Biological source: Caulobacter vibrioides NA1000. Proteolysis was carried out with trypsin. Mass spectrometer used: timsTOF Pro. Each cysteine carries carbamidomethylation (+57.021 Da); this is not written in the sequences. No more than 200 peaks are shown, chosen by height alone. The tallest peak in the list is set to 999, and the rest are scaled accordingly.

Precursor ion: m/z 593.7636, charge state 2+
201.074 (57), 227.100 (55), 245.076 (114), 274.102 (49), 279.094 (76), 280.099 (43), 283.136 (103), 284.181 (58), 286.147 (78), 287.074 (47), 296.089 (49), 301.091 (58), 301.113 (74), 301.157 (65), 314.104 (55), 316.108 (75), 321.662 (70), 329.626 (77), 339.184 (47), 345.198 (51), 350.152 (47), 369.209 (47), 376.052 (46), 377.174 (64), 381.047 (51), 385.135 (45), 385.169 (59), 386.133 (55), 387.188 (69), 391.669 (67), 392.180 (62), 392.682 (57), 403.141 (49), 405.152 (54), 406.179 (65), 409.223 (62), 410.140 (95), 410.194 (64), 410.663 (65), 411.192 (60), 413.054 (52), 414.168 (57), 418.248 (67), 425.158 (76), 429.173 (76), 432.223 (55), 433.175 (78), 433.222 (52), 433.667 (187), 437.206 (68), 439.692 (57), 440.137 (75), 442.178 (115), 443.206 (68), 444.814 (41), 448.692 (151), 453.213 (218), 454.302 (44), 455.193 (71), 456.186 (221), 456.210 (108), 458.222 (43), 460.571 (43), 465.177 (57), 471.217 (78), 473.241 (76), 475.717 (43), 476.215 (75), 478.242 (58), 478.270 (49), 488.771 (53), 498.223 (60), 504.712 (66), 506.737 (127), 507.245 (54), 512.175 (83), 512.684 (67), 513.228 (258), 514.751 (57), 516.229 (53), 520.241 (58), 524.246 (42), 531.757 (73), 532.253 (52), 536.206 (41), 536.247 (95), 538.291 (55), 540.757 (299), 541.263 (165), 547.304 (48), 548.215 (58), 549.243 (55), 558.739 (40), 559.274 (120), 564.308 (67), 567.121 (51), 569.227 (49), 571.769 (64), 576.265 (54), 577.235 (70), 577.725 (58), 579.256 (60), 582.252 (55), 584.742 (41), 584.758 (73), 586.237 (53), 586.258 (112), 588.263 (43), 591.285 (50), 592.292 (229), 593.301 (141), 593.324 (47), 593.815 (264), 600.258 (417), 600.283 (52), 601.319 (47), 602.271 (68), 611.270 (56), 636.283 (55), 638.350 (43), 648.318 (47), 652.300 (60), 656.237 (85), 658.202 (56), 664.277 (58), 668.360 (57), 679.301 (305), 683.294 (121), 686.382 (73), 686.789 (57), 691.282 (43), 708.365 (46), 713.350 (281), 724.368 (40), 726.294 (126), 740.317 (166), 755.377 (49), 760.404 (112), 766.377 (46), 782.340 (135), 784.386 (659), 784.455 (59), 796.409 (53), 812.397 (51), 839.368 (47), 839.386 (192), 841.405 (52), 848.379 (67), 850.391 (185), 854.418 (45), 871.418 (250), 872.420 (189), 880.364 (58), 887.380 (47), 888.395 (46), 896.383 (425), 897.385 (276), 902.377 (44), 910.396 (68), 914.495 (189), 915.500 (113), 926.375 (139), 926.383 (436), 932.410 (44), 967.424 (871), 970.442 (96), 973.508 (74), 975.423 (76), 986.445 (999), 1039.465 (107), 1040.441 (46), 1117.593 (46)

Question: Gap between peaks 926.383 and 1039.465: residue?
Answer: Difference 113.082, in line with leucine or isoleucine (L/I) (residue mass 113.084).

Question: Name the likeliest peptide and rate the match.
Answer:
1. AEDSALSHDLE (99%)

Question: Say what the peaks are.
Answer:
y4	513.23
y5	600.26
y6	713.35
y7	784.39
y8	871.42
y9	986.45
b3	316.11
b4	403.14
b8(2+)	406.18
b9	926.38
b10	1039.47
b10(2+)	520.24
y5-18	582.25
y7-18	766.38
y10-18(2+)	549.24
b4-18	385.14
prec-18(2+)	584.76
int. DSA	274.10
int. DSAL	387.19
y8 isotope	872.42

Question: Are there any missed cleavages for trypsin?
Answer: Missed cleavages: none.

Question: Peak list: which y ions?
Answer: y4, y5, y6, y7, y8 and y9.

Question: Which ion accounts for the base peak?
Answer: m/z 986.445 is y9: the last 9 residues (DSALSHDLE), charge 1+.

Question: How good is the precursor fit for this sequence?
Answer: The computed m/z is 593.7648; the error is therefore -1.9 ppm.